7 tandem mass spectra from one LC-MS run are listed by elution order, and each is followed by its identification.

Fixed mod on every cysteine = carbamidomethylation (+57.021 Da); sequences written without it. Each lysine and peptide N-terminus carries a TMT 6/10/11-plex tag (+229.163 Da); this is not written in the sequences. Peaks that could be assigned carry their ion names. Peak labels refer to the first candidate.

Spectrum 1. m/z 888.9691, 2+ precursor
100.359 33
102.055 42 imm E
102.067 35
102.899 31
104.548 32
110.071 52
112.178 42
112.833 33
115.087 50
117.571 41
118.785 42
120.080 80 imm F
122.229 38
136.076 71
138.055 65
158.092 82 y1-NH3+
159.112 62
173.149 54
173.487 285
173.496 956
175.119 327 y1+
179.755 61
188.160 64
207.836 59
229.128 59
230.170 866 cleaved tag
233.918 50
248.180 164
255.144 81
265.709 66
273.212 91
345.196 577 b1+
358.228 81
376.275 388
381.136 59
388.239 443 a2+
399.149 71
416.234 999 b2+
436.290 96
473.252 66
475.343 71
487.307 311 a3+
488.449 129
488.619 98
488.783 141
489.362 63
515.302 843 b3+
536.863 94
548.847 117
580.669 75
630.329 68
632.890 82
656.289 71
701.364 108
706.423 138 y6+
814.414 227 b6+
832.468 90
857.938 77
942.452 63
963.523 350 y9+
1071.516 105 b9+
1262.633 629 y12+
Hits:
* DAVPSDAGEVVFSVR (confidence 0.90)

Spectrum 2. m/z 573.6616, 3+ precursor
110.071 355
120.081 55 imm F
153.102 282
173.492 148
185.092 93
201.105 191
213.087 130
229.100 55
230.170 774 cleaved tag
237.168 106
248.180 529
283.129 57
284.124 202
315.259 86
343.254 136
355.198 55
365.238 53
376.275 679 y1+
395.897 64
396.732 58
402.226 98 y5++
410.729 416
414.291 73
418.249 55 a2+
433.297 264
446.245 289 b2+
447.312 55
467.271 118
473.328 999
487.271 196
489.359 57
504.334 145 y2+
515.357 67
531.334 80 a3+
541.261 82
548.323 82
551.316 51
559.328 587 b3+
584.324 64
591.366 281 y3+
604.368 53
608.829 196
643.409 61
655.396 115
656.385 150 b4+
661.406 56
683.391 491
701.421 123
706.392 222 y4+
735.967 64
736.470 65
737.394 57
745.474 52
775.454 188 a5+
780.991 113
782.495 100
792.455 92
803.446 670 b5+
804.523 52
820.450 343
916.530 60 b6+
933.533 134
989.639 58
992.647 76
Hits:
* SELPFLPDSQK (confidence 0.99)
Another precursor seems to contribute: AGEPVHIPADVTGLPMPK, charge 4, m/z 572.58; its peaks: y2+ 473.328, b3+ 487.271, b4+ 584.324, y3+ 604.368, b5+ 683.391, y4+ 701.421, b6+ 820.450, b7+ 933.533

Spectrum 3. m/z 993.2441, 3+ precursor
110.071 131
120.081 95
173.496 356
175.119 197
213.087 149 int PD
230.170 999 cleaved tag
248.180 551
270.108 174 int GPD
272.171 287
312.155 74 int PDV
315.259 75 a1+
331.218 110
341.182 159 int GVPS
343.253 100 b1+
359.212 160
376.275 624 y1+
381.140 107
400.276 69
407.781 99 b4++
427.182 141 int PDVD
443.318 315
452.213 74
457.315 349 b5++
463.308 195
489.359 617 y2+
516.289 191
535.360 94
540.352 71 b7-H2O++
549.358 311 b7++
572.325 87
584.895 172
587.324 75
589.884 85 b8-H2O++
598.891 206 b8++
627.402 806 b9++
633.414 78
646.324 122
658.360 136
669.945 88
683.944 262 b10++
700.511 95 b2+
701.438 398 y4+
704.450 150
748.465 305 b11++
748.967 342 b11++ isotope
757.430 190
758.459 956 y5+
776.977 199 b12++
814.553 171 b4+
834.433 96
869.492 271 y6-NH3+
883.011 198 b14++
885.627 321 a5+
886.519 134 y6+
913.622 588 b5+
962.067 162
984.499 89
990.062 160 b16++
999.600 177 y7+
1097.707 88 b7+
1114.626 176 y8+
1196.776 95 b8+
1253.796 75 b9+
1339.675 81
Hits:
* IKGGVPSVGLEGPDVDLQGPDLK (confidence 0.99)

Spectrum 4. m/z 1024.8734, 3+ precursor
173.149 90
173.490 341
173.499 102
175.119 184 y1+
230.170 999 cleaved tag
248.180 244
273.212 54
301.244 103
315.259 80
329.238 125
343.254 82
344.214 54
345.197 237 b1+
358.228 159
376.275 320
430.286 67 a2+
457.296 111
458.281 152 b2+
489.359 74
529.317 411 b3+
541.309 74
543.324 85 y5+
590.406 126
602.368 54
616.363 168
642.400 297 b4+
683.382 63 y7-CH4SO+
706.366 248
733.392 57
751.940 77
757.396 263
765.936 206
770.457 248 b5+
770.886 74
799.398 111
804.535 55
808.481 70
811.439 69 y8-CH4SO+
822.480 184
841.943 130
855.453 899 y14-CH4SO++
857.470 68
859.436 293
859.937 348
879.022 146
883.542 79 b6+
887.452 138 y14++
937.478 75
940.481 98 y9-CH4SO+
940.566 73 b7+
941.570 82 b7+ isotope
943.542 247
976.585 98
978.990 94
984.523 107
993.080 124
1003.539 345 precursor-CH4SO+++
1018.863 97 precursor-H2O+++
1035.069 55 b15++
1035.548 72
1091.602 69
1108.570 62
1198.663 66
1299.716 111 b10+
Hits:
* DLAIQLGMLDPAEKDEQGM[Oxidation]PVTAR (confidence 0.90)

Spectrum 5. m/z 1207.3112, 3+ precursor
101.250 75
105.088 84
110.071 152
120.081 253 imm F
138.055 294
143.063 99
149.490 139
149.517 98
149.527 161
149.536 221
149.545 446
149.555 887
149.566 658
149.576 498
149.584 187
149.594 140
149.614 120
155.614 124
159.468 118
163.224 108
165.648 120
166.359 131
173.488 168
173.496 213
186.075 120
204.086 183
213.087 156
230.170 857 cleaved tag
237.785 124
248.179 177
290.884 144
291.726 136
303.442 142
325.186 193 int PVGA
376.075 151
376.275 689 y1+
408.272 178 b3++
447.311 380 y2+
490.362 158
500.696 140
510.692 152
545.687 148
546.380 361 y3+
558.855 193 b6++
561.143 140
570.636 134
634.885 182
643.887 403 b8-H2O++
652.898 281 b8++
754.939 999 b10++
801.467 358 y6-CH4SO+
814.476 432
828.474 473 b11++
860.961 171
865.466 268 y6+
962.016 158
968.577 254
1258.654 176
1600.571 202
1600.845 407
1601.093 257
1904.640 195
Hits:
* KLDSLTTSFGFPVGAATLM[Oxidation]DEVGM[Oxidation]DVAK (confidence 0.90)

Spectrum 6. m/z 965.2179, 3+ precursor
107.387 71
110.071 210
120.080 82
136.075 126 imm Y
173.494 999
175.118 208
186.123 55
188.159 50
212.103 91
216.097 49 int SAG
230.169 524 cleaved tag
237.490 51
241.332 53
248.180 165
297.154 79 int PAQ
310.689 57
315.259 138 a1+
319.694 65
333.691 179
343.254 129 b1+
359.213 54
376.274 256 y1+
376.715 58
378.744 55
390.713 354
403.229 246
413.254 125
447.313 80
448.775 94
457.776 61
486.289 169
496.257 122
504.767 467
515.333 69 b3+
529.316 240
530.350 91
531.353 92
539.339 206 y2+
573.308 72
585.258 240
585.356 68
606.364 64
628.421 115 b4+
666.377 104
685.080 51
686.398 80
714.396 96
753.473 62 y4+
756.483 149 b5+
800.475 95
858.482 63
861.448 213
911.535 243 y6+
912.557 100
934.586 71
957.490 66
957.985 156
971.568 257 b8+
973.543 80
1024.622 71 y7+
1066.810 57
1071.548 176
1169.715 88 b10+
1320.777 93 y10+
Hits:
* ITALQSAGVVVSMSPAQLGTTIYK (confidence 0.99)

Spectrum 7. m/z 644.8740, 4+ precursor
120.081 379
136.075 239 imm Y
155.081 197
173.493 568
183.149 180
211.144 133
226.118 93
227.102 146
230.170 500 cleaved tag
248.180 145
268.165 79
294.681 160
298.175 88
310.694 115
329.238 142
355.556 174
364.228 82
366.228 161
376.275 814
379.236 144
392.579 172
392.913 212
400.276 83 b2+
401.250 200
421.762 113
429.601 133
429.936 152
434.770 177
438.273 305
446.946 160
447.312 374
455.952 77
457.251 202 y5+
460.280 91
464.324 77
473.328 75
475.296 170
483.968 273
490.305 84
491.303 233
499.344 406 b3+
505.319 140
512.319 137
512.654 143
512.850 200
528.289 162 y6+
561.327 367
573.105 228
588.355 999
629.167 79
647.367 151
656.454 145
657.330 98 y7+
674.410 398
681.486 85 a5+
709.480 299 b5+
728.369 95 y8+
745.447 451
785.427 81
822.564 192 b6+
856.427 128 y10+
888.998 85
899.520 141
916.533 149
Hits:
* LGVPLLPLSPEVYLGAAEAPGAGR (confidence 0.90)

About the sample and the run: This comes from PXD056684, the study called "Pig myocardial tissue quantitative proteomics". The sample analysed here came from Sus scrofa domesticus. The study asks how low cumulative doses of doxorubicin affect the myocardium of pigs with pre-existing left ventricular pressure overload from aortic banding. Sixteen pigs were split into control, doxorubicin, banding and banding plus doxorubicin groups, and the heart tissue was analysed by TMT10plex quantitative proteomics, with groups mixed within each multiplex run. Recorded for this sample: strain: Large White; material: myocardial tissue. The digesting enzyme was trypsin. Data were collected with HCD fragmentation on Orbitrap Fusion.